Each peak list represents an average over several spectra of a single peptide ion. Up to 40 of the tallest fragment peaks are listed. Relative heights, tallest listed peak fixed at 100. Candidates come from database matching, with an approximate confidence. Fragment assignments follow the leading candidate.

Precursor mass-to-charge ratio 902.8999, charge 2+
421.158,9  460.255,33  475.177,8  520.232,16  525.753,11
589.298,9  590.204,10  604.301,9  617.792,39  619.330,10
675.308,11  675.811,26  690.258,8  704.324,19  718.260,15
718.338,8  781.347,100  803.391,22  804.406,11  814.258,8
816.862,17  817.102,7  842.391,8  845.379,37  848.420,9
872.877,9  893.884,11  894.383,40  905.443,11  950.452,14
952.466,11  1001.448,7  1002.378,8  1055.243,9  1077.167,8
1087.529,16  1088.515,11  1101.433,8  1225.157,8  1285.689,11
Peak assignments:
mz,ion
460.26,y3
704.32,y5
803.39,y6
950.45,y7
1087.53,y8
617.79,y9^2+
675.31,y10^2+
781.35,y12^2+
816.86,y13^2+
845.38,y14^2+
718.26,b7
1002.38,b9
1101.43,b10
690.26,a7
893.88,prec-H2O^2+
894.38,prec-NH3^2+
475.18,internal PDN(deam)F
804.41,y6 isotope
1088.52,y8 isotope
Hits:
#1 DGAPDN(deam)FHFVEDWVR (99%)
Calculated monoisotopic mass: 1803.7853 Da | Intensity explained: 67% | Bonds covered: 10 of 14

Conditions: Derived from Zea mays. The method of fragmentation was CID.